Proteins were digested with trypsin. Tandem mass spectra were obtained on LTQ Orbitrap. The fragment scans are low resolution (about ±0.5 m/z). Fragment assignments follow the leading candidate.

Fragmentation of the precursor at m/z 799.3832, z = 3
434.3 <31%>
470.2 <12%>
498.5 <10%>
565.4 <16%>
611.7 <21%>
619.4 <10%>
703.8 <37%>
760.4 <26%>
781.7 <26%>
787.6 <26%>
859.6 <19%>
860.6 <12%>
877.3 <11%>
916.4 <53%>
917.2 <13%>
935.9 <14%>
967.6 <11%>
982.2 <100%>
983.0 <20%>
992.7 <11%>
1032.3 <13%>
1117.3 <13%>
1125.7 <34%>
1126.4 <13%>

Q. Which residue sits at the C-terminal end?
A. K, that is, lysine.

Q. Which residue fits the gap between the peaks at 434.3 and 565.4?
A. It works out to 131.1, which fits methionine (M) (residue mass 131.0).

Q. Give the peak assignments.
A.
y3 434.3
y4 565.4
y19²⁺ 1117.3
b12²⁺ 703.8
b16²⁺ 916.4
b17²⁺ 982.2
b19²⁺ 1125.7
b10²⁺ or b16³⁺ 611.7
y7-H2O or b15²⁺ 859.6

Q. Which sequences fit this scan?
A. YHHEVDPDEVNALAQLMTWK
Match probability: 99%
Lower-ranked matches: none close

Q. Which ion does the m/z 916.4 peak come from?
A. What appears at m/z 916.4 is b16²⁺, namely the first 16 residues (YHHEVDPDEVNALAQL), charge 2+.

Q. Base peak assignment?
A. The peak at m/z 982.2 is b17²⁺: the first 17 residues (YHHEVDPDEVNALAQLM), charge 2+.

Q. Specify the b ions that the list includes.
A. b12, b16, b17 and b19.

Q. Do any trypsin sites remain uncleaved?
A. None present.